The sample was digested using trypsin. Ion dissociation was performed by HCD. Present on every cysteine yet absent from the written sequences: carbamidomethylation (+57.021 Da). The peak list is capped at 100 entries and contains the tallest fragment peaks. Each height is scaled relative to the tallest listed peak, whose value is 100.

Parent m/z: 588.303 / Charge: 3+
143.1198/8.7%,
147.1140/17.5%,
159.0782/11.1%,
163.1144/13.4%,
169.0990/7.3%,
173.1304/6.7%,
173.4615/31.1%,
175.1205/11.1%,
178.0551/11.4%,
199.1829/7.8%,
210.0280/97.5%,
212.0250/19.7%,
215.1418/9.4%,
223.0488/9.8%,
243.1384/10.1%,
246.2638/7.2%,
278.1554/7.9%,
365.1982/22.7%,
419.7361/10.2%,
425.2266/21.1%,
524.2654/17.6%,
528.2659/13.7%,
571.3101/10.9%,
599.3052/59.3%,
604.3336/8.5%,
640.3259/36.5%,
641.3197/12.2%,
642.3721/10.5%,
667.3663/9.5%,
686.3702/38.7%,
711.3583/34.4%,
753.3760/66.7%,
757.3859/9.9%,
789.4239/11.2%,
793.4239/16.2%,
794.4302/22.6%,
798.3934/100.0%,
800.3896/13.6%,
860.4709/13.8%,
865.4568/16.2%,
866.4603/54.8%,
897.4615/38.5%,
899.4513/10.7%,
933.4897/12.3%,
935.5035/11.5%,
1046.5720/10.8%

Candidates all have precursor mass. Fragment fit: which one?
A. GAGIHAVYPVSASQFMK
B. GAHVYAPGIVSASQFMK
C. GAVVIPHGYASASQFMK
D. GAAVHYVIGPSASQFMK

GAHVYAPGIVSASQFMK, listed as B. b and y ions with a match: 8 for A, 11 for B, 5 for C and 6 for D.

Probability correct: 0.99
Peak annotations: y1 = 147.11, int(SA) = 159.08, int(AP) = 169.10, y2 = 278.16, b4 = 365.20, y3 = 425.23, b5 = 528.27, a6 = 571.31, b6 = 599.31, y5 = 640.33, y6 = 711.36, b8 = 753.38, y7 = 798.39, b16-NH3^2 = 800.39, b9 = 866.46, y8 = 897.46